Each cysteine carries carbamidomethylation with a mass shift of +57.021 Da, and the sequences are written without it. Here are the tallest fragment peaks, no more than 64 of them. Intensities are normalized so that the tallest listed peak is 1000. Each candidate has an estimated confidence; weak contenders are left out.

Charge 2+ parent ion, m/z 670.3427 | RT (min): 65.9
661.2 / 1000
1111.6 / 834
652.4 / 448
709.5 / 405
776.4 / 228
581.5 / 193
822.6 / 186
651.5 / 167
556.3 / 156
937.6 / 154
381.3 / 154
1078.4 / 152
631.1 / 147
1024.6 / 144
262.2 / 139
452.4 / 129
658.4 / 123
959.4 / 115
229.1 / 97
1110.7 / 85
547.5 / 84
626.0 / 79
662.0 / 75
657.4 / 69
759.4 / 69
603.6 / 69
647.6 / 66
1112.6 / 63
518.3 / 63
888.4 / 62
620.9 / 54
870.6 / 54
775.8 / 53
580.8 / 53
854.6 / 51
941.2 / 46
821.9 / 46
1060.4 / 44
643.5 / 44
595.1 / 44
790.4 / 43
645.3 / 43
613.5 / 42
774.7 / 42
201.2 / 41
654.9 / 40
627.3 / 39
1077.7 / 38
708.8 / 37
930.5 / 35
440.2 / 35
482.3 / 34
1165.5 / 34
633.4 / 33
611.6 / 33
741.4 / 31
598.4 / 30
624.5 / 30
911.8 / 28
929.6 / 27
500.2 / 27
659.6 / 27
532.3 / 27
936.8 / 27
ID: VESSDIQEALSR[Label:13C(6)] 99%
Mods: a heavy SILAC label on R12; Monoisotopic mass: 1338.6723 Da; Mass error: -1.0 ppm; Intensity explained: 57%; Bonds covered: 9 of 11; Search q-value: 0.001; Source protein: DNA replication licensing factor MCM4 (MCM4, P30665); Species: Saccharomyces cerevisiae; Order taken from the database: L10-R12
Assignments:
| m/z | ion |
|---|---|
| 201.2 | a2 |
| 229.1 | b2 |
| 381.3 | y3 |
| 452.4 | y4 |
| 500.2 | b5-H2O |
| 518.3 | b5 |
| 547.5 | y10-H2O²⁺ |
| 556.3 | y10²⁺ |
| 581.5 | y5 |
| 620.9 | y11²⁺ |
| 661.2 | precursor-H2O²⁺ |
| 709.5 | y6 |
| 741.4 | b7-H2O |
| 759.4 | b7 |
| 822.6 | y7 |
| 888.4 | b8 |
| 937.6 | y8 |
| 959.4 | b9 |
| 1024.6 | y9 |
| 1111.6 | y10 |
| 1112.6 | y10+i |

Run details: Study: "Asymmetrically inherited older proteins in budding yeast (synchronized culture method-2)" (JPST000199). The analysed material came from Saccharomyces cerevisiae. Sample details: run type: fraction series; material: daughter cells; time: one synchronized cell cycle from virgin G1 cells; fraction: 2. Peptides were generated by digestion with trypsin. Recorded on LTQ Orbitrap. Expect fragment mass errors of up to 0.5 m/z.